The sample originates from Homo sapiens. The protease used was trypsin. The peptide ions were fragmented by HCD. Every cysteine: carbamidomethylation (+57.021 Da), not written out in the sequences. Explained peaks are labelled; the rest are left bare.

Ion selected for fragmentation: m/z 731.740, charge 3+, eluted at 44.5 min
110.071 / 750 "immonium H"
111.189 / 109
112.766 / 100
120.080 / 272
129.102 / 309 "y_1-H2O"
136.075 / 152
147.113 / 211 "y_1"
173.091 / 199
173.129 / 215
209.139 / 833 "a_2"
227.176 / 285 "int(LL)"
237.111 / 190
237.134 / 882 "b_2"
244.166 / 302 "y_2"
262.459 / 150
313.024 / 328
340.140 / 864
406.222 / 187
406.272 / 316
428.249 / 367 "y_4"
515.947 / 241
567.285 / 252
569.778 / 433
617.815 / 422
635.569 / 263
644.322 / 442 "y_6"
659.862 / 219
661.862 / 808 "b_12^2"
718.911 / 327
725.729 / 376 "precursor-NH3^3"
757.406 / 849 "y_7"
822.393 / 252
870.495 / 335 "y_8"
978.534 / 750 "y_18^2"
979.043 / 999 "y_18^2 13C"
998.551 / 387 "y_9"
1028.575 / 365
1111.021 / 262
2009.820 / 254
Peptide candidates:
1) HVSVRTSVVTQQLLSEPSPK picked at isotope +1, high
Modified residues: none
Molecular formula: C95H162N28O31
Calculated mass: 2191.1961 Da
Matched intensity: 58%
Bonds covered: 8 of 19
Source protein: Lipid transferase CIDEC (CIDEC, Q96AQ7)
Location: 19-38
Measured neutral mass: 2192.198 Da (M+1 peak)
Order not shown by the fragments: H1-V2, S3-Q11, S15-E16, P17-S18